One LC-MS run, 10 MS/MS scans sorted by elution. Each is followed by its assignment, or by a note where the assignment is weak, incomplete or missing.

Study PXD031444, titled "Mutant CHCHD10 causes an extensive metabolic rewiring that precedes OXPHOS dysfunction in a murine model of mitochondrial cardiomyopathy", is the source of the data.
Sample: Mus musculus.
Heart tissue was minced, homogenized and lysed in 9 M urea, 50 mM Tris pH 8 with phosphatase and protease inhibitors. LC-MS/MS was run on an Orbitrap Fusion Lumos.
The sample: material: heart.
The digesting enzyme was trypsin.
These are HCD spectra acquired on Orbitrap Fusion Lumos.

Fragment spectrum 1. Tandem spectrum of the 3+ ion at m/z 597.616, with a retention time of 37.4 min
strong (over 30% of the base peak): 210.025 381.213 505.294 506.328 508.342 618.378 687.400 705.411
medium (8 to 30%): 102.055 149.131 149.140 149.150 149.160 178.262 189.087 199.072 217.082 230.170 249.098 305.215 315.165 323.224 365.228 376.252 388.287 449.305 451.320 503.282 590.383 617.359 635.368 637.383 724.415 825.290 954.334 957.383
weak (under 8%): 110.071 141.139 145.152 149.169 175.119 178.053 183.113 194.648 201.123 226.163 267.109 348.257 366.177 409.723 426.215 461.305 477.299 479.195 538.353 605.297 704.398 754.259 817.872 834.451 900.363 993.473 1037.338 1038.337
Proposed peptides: unassigned

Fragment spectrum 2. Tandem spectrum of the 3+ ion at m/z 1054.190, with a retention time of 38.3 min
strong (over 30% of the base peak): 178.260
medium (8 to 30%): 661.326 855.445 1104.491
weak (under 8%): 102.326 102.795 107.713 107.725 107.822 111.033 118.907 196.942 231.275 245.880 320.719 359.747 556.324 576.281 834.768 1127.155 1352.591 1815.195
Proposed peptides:
1) (tmtpro)-SK(tmtpro)EPSSPGTDDVFTPGSSDSPSSQR [0.60]
Fragment ions:
661.326 → y6
855.445 → b11 2+
1104.491 → y11
1352.591 → y13

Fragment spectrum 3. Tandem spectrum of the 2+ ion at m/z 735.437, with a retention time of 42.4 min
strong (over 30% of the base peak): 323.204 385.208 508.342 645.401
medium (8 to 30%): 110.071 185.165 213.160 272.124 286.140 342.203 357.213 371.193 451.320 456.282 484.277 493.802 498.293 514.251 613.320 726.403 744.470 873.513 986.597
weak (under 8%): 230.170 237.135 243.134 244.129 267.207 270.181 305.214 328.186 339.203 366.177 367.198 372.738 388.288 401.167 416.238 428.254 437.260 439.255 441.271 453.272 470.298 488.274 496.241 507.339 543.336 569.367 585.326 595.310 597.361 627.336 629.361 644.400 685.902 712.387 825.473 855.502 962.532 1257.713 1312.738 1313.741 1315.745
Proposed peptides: unidentified

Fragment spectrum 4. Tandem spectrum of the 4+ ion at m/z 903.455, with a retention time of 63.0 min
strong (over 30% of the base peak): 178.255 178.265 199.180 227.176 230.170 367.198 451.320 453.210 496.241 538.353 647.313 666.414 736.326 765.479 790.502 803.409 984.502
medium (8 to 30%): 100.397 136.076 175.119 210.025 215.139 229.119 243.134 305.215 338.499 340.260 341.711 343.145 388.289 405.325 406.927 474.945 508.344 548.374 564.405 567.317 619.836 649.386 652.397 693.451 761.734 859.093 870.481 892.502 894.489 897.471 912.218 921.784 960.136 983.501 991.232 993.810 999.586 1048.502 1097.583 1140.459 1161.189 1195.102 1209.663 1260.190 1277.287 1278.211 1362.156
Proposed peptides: not identified

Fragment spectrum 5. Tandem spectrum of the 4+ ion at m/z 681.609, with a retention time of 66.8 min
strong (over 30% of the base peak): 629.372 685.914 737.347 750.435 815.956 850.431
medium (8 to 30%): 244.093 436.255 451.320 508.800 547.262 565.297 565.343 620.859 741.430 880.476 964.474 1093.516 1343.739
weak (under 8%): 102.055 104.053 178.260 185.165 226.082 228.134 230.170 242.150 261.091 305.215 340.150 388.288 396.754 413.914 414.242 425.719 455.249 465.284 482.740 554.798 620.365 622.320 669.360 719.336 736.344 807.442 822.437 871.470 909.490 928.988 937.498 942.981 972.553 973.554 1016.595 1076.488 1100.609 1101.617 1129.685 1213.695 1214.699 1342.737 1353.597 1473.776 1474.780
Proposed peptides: no reliable match

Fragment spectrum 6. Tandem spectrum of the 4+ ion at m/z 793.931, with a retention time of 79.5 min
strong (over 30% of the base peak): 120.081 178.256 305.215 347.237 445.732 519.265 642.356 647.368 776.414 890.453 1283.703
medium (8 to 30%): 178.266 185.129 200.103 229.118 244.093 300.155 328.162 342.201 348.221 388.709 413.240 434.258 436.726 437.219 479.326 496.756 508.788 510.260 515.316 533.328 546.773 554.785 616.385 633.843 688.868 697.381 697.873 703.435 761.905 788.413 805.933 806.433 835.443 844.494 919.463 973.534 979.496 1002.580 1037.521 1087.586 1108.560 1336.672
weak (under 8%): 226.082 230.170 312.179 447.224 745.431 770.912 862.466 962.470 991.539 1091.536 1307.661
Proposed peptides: no reliable match

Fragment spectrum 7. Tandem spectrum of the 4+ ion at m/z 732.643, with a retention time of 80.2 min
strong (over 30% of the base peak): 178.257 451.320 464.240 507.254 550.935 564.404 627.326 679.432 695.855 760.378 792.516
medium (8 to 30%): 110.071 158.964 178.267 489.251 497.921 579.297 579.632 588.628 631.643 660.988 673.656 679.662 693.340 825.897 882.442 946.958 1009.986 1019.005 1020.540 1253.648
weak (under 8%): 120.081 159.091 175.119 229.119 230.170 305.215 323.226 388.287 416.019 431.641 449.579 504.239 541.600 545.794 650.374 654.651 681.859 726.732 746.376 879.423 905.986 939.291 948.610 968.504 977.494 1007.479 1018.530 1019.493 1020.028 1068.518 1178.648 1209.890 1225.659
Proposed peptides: unknown

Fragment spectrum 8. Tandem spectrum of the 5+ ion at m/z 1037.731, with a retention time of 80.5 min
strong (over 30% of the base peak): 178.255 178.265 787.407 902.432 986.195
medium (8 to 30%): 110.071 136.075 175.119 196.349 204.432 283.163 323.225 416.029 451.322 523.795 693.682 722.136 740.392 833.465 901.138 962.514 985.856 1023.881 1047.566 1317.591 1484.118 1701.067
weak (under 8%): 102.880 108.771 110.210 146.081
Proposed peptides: unassigned

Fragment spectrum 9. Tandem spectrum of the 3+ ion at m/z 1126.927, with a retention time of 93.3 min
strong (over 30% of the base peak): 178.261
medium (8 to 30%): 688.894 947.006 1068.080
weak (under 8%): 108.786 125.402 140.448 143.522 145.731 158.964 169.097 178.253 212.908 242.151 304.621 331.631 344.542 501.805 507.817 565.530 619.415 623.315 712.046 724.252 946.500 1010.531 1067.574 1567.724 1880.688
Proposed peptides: unidentified

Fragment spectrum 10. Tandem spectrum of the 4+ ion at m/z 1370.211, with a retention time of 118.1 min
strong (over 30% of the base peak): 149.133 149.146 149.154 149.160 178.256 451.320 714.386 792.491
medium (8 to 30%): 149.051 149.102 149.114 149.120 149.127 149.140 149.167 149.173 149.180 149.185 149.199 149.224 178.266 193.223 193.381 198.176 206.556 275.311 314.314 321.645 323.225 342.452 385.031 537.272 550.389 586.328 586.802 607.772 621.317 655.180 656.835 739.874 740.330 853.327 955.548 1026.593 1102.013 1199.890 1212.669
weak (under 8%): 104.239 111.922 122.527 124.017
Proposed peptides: no reliable match